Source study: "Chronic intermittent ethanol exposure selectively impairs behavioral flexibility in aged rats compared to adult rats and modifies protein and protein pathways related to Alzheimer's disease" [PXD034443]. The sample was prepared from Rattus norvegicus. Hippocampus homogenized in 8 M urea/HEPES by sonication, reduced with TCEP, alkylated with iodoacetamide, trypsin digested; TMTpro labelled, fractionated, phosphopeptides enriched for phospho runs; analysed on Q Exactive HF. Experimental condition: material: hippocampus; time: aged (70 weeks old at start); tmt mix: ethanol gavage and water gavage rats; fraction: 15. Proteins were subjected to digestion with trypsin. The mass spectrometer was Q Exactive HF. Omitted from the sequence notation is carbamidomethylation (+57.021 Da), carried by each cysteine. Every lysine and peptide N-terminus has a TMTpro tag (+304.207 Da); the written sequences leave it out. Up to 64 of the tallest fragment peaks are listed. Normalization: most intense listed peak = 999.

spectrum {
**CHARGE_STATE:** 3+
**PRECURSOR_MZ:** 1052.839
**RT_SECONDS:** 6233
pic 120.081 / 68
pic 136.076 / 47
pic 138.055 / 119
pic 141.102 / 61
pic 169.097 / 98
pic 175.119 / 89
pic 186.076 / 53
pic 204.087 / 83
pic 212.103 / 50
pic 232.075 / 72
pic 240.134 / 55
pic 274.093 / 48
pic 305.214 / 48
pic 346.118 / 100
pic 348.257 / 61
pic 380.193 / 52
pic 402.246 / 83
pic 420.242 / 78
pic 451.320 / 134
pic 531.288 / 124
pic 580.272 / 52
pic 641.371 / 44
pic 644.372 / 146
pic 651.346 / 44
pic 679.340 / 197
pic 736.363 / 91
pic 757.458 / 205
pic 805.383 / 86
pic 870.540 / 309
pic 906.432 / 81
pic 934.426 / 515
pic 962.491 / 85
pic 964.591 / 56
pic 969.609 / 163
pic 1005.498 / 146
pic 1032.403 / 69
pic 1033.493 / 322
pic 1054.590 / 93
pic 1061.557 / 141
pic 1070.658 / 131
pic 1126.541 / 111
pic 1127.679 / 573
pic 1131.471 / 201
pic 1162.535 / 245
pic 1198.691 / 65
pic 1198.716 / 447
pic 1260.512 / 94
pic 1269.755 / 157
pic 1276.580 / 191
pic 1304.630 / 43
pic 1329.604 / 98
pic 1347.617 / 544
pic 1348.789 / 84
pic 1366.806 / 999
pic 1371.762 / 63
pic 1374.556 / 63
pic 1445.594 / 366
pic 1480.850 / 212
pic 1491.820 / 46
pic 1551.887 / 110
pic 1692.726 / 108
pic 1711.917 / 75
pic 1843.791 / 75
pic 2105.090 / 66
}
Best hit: DCVGS[Phospho]EVENACANPAAGTVILLENLR, probability 0.99
Elemental formula: C122[13C]7H216N35[15N]2O48PS2; Calculated mass: 3155.4953 Da; Protein: Phosphoglycerate kinase 1 (Pgk1, P16617); Position in protein: 98-123; Taxon: Rattus norvegicus; Precursor neutral mass: 3155.495 Da; Residues whose order the peaks leave open: S5-E6, N24-L25
What each peak is:
mz,ion
141.10,internal PA-28
169.10,internal PA
175.12,y(1)
212.10,internal NP
232.08,internal AC
240.13,internal PAA
305.21,tag ion
346.12,internal NAC
402.25,y(3)
420.24,b(1)
531.29,y(4)
580.27,b(2)
644.37,y(5)
651.35,a(3)
679.34,b(3)
736.36,b(4)
757.46,y(6)
805.38,b(5)-98
870.54,y(7)
934.43,b(6)-98
969.61,y(8)
1032.40,b(6)
1033.49,b(7)-98
1070.66,y(9)
1127.68,y(10)
1131.47,b(7)
1162.54,b(8)-98
1198.72,y(11)
1260.51,b(8)
1269.76,y(12)
1276.58,b(9)-98
1347.62,b(10)-98
1348.79,y(13)-18
1366.81,y(13)
1374.56,b(9)
1445.59,b(10)
1480.85,y(14)
1551.89,y(15)
1692.73,b(13)-98
1711.92,y(16)